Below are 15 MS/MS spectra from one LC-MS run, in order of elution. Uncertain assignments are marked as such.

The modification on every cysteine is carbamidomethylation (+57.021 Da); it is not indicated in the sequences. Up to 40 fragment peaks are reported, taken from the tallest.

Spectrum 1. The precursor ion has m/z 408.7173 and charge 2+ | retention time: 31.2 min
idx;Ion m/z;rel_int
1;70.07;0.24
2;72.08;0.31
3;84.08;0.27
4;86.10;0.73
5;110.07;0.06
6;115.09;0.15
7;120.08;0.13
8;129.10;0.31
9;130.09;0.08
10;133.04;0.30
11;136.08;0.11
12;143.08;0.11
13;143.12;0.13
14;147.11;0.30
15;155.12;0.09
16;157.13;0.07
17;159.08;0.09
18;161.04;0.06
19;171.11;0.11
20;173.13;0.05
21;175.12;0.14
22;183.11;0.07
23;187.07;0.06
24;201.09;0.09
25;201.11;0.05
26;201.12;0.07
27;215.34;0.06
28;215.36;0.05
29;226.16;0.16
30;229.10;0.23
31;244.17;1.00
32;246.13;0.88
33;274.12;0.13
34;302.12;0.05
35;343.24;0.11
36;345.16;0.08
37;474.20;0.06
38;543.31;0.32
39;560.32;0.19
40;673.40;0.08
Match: CLAEVPK
Match confidence: 99%
Fragment annotation: 70.07 is P immonium; 72.08 is V immonium; 84.08 is K-NH3 immonium; 86.10 is L/I immonium; 129.10 is y1-H2O; 130.09 is y1-NH3; 133.04 is a1; 147.11 is y1; 201.09 is int(AE); 226.16 is y2-H2O; 244.17 is y2; 246.13 is a2; 274.12 is b2; 343.24 is y3; 345.16 is b3; 474.20 is b4; 543.31 is y5

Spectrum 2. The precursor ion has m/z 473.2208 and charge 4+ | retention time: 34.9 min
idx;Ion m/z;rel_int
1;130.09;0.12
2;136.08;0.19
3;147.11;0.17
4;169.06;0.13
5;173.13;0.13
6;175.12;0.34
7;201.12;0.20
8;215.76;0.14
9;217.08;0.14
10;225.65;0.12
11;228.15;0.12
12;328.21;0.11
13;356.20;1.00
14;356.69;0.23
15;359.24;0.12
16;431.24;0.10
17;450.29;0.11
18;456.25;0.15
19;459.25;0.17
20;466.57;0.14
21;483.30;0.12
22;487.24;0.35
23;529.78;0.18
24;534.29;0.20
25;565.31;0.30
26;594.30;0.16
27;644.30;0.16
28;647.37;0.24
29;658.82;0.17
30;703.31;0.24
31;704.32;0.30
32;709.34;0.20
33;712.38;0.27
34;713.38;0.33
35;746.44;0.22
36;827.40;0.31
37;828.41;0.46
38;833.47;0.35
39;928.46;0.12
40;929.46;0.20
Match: LDDETEEFQHTRVDR
Match confidence: 90%
Fragment annotation: 175.12 is y1; 201.12 is a2; 456.25 is y7++; 529.78 is y8++; 594.30 is y9++; 658.82 is y10++; 709.34 is y11++
Probably mixed in: RAQMTDFDRFK, charge 3, m/z 472.23; its peaks: 147.11 is y1; 228.15 is b2; 356.20 is b3; 450.29 is y3; 487.24 is b4; 565.31 is y4; 712.38 is y5; 827.40 is y6

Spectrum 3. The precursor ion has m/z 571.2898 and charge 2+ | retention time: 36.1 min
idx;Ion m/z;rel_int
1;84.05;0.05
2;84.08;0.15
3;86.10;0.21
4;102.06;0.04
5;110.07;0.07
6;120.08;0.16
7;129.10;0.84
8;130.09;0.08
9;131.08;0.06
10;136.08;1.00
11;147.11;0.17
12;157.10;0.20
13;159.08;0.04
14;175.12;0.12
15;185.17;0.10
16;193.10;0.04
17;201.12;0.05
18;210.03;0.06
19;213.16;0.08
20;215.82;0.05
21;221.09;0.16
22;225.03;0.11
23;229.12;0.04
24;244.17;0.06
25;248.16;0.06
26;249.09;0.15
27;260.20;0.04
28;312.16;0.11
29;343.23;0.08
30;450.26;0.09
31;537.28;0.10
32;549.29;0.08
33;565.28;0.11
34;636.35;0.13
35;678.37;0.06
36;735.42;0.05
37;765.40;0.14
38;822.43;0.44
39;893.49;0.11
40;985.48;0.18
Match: GVYGSIDTTTK
Match confidence: 99%
Fragment annotation: 84.08 is K-NH3 immonium; 86.10 is L/I immonium; 129.10 is a2; 130.09 is y1-NH3; 136.08 is Y immonium; 147.11 is y1; 157.10 is b2; 193.10 is int(YG-CO); 201.12 is int(SI); 221.09 is int(YG); 229.12 is int(ID); 248.16 is y2; 450.26 is y4; 565.28 is y5; 678.37 is y6; 765.40 is y7; 822.43 is y8; 985.48 is y9

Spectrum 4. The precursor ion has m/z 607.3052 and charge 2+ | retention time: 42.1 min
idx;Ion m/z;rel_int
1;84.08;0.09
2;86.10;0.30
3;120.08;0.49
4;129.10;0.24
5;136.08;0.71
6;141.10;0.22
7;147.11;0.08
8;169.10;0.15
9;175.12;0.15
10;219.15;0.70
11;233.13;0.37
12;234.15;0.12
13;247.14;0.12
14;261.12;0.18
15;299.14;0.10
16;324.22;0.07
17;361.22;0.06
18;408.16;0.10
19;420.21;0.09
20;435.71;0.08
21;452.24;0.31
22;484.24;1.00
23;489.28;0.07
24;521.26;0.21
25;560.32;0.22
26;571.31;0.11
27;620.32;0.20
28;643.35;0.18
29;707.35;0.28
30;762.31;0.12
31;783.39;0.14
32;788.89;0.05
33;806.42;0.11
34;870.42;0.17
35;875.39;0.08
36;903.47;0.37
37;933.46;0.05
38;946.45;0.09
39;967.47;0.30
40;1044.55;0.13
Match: FVPYM(+15.99)AQSVR
Match confidence: 99%
Fragment annotation: 120.08 is F immonium; 136.08 is Y immonium; 175.12 is y1; 219.15 is a2; 233.13 is int(PY-CO); 247.14 is b2; 261.12 is int(PY); 361.22 is y3; 408.16 is int(PYM(+15.99)); 435.71 is y7++; 452.24 is y8-CH4SO++; 484.24 is y8++; 489.28 is y4; 560.32 is y5; 643.35 is y6-CH4SO; 707.35 is y6; 806.42 is y7-CH4SO; 870.42 is y7; 903.47 is y8-CH4SO; 967.47 is y8
Probably mixed in: M(+15.99)DDKQAGIYYVTGESK, charge 3, m/z 607.62; its peaks: 147.11 is y1; 420.21 is y4; 521.26 is y5; 620.32 is y6; 762.31 is b7; 783.39 is y7; 875.39 is b8; 946.45 is y8

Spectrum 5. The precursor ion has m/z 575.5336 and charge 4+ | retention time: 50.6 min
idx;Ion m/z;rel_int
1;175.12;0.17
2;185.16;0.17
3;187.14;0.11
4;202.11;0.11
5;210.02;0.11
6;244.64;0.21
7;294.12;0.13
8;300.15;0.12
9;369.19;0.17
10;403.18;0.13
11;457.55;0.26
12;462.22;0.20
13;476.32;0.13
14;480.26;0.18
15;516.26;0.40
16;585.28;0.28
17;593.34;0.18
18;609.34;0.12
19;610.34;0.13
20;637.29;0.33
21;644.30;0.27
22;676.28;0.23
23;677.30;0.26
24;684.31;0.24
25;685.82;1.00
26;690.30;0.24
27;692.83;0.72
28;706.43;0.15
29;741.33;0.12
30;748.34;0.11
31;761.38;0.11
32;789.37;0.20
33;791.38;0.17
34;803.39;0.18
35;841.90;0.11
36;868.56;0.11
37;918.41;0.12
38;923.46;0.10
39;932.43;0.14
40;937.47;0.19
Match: HAHGLTTDDEVCEKLIAYAR
Match confidence: 90%
Fragment annotation: 175.12 is y1; 300.15 is b6-H2O++; 403.18 is b4; 480.26 is y4; 516.26 is b5; 593.34 is y5; 706.43 is y6; 791.38 is y13++; 841.90 is y14++

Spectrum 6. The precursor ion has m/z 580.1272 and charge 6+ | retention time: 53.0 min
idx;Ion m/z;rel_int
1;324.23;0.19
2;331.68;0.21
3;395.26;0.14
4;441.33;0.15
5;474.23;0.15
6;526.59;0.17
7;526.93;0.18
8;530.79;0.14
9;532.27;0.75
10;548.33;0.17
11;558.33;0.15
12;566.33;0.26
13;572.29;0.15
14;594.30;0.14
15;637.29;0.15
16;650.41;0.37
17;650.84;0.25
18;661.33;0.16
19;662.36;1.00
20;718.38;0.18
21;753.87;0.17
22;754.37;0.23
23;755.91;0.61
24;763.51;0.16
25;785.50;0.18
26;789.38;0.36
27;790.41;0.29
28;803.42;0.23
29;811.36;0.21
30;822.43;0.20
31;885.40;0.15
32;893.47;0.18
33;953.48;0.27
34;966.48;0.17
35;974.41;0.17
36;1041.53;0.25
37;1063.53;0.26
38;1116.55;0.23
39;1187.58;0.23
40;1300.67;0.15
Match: LTEDLRQNAPLDGNVYVANAYHQAPHHYLR
Match confidence: 90%
Fragment annotation: 526.59 is y13+++; 526.93 is y13+++ isotope; 572.29 is b5; 661.33 is y10++; 753.87 is y12++; 754.37 is y12++ isotope; 789.38 is y13++; 822.43 is y6; 893.47 is y7; 1041.53 is b9
Probably mixed in: RTESYSSYIYKVLK, charge 3, m/z 579.65; its peaks: 474.23 is b4; 637.29 is b5; 811.36 is b7; 974.41 is b8

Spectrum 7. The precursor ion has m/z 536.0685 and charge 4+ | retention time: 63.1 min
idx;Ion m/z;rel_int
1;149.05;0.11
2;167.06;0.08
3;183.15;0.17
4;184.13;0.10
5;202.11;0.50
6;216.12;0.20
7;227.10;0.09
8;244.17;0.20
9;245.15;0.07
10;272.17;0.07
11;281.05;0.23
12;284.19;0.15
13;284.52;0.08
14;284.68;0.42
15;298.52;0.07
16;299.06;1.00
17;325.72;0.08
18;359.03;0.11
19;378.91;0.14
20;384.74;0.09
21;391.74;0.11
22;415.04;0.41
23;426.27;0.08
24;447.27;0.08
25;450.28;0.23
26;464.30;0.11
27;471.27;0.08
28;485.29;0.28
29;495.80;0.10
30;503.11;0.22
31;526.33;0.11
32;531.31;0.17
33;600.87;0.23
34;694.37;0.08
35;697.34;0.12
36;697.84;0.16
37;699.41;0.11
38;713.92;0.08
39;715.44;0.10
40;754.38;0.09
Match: VAFKPRPPPPLPEALSSLPK
Match confidence: 90%
Fragment annotation: 244.17 is y2; 272.17 is b5++; 298.52 is b8+++; 426.27 is y4-H2O; 447.27 is b8++; 471.27 is y9++; 495.80 is b9++; 531.31 is y5; 600.87 is b11++; 713.92 is b13++; 715.44 is y7

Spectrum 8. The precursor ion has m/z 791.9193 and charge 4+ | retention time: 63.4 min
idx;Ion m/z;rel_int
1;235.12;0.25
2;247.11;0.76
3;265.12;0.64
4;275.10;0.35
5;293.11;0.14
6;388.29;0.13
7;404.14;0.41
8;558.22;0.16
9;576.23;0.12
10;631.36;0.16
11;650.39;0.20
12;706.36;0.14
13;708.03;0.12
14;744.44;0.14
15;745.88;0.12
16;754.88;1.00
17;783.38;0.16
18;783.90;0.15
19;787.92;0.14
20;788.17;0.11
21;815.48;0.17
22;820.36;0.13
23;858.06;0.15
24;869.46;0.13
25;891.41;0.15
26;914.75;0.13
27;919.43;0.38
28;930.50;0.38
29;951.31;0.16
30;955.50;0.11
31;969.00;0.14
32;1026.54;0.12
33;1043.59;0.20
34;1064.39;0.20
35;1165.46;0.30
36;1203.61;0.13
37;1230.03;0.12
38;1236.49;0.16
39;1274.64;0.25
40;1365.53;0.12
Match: KATPEEIEKNQQLIDAQNALDAIEQAKR
Match confidence: 90%
Fragment annotation: 631.36 is y5; 708.03 is b19+++; 744.44 is y6; 815.48 is y7; 869.46 is b15++; 930.50 is y8; 955.50 is y25+++; 969.00 is b17++; 1043.59 is y9

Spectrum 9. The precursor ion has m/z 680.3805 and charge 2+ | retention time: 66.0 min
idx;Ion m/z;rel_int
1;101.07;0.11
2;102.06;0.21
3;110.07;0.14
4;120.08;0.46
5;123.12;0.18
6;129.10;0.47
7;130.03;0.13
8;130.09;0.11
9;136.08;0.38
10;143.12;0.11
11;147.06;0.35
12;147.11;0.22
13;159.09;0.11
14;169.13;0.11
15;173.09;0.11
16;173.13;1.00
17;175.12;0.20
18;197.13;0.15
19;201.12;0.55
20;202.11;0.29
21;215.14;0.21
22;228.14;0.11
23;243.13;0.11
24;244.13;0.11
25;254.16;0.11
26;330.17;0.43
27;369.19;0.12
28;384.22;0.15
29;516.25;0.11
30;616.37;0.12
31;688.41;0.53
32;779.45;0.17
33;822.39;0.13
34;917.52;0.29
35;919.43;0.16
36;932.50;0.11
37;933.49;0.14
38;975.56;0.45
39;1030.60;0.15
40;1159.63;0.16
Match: SIEITQPMTVLK
Match confidence: 90%
Fragment annotation: 101.07 is Q immonium; 102.06 is E immonium; 129.10 is y1-H2O; 130.09 is y1-NH3; 147.11 is y1; 173.13 is a2; 201.12 is b2; 330.17 is b3; 688.41 is y6; 917.52 is y8; 1030.60 is y9; 1159.63 is y10

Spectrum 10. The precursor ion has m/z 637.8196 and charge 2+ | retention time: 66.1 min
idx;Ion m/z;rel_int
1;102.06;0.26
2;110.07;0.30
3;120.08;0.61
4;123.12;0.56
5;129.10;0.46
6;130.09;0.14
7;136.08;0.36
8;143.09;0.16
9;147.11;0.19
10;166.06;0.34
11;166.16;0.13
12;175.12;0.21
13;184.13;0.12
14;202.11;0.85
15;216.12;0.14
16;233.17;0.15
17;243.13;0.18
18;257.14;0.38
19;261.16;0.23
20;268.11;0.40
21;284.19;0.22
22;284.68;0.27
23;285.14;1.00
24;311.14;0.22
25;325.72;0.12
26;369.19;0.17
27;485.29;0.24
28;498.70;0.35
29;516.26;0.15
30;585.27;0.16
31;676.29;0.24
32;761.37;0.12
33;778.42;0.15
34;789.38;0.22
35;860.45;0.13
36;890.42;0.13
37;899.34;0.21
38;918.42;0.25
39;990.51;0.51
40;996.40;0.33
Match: FHPDWGQLFK
Match confidence: 90%
Fragment annotation: 110.07 is H immonium; 120.08 is F immonium; 129.10 is y1-H2O; 130.09 is y1-NH3; 147.11 is y1; 257.14 is a2; 285.14 is b2; 778.42 is y6; 990.51 is y8

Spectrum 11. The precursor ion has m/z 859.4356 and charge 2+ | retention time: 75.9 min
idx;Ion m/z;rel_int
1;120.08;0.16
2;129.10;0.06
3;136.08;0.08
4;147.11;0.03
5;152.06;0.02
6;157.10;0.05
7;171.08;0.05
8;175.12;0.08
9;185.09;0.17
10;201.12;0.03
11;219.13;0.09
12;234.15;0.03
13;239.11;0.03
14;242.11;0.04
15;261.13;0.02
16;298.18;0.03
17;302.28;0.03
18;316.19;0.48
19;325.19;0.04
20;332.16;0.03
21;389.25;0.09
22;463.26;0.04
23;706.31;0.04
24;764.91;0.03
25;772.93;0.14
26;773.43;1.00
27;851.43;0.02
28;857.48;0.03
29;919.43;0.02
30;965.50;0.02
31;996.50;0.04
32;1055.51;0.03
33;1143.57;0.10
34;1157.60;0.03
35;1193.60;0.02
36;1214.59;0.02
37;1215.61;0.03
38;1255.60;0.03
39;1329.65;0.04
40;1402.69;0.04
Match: TSAPLNLKDDEAFPSL
Match confidence: 60%
Fragment annotation: 120.08 is F immonium; 171.08 is b2-H2O; 201.12 is y2-H2O; 219.13 is y2; 242.11 is b3-H2O; 298.18 is y3-H2O; 316.19 is y3; 325.19 is int(PLN); 463.26 is y4; 1402.69 is b13

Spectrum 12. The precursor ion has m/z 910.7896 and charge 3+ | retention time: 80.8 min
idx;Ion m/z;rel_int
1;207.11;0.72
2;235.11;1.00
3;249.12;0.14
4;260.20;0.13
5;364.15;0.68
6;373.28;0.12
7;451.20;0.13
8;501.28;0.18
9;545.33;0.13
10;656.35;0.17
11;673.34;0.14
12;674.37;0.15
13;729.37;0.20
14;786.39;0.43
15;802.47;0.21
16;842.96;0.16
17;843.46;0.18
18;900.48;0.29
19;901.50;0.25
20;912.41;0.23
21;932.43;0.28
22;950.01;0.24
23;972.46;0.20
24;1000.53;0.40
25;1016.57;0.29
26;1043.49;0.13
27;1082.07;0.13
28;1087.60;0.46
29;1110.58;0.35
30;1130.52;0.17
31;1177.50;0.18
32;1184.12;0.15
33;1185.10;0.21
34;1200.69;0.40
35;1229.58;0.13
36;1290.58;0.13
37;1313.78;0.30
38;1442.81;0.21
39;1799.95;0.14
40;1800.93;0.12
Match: YAEFGYTVDNQELLADVKEGDIIK
Match confidence: 99%
Fragment annotation: 207.11 is a2; 235.11 is b2; 260.20 is y2; 364.15 is b3; 373.28 is y3; 545.33 is y5; 656.35 is y6-H2O; 674.37 is y6; 802.47 is y7; 842.96 is y15++; 843.46 is y15++ isotope; 900.48 is y16++; 950.01 is y17++; 1000.53 is y18++; 1016.57 is y9; 1082.07 is y19++; 1087.60 is y10; 1110.58 is y20++; 1184.12 is y21++; 1200.69 is y11; 1313.78 is y12; 1442.81 is y13; 1799.95 is y16

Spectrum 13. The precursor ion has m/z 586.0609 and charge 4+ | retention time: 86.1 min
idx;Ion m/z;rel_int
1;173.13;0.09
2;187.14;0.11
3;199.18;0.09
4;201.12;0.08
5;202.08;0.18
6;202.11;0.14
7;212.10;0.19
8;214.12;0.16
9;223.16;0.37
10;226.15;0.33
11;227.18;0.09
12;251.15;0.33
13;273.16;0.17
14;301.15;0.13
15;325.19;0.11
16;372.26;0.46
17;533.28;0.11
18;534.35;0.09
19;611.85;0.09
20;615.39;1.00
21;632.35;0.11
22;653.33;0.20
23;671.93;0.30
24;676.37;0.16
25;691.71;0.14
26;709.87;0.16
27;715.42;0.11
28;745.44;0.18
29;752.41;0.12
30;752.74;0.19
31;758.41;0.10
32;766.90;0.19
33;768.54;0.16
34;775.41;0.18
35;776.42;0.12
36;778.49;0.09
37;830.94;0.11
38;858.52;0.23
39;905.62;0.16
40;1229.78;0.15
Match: GGAFSLGAESLEEFFGLTKKPR
Match confidence: 60%
Fragment annotation: 533.28 is b6; 611.85 is y10++; 676.37 is y11++; 776.42 is y13++

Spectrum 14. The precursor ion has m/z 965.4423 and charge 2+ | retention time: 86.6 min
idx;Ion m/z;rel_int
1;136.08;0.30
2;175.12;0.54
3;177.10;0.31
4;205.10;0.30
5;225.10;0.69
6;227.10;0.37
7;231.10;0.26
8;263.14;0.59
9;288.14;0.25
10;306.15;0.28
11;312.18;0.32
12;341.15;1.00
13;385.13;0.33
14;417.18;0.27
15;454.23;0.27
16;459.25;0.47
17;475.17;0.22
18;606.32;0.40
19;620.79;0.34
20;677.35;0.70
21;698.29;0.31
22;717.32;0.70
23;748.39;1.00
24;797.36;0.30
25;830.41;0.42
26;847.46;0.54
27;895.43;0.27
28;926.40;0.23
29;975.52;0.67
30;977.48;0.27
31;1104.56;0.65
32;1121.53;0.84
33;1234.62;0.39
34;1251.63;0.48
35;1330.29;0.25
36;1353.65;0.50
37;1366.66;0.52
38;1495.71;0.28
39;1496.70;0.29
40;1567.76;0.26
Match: GFTEEDFEQVAAFFHR
Match confidence: 99%
Fragment annotation: 175.12 is y1; 177.10 is a2; 205.10 is b2; 231.10 is int(TE); 288.14 is b3-H2O; 306.15 is b3; 312.18 is y2; 417.18 is b4-H2O; 459.25 is y3; 475.17 is int(TEED); 606.32 is y4; 677.35 is y5; 748.39 is y6; 847.46 is y7; 975.52 is y8; 1104.56 is y9; 1251.63 is y10; 1366.66 is y11; 1495.71 is y12; 1496.70 is y12 isotope

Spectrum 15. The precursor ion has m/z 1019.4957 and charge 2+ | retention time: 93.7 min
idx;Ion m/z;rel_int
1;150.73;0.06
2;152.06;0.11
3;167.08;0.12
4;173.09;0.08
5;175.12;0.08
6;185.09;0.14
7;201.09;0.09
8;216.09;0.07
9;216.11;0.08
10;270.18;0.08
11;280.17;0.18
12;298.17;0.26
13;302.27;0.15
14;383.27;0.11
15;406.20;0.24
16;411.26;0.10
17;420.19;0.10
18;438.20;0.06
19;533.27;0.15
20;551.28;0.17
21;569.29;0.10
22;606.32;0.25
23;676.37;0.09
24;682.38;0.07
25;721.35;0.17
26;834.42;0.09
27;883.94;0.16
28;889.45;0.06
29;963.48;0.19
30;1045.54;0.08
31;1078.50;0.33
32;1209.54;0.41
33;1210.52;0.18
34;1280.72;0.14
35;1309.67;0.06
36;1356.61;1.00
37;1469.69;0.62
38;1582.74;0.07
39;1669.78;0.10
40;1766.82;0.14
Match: EAAPSIIFMDEIDSIGSSR
Match confidence: 99%
Fragment annotation: 167.08 is int(PS-H2O); 173.09 is a2; 175.12 is y1; 185.09 is int(PS); 201.09 is b2; 280.17 is int(PSI-H2O); 298.17 is int(PSI); 406.20 is y4; 411.26 is int(PSII); 438.20 is b5-H2O; 551.28 is b6-H2O; 569.29 is b6; 606.32 is y6; 682.38 is b7; 721.35 is y7; 834.42 is y8; 883.94 is y16++; 963.48 is y9; 1078.50 is y10; 1209.54 is y11; 1356.61 is y12; 1469.69 is y13

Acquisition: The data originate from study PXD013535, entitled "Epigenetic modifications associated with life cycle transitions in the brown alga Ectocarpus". organism=Ectocarpus siliculosus. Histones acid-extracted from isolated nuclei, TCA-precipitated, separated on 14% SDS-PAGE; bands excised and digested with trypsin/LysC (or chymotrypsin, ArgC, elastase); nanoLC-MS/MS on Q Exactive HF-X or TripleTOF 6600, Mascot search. Digest: trypsin. Instrument used: Q Exactive HF-X. Fragmentation used: HCD.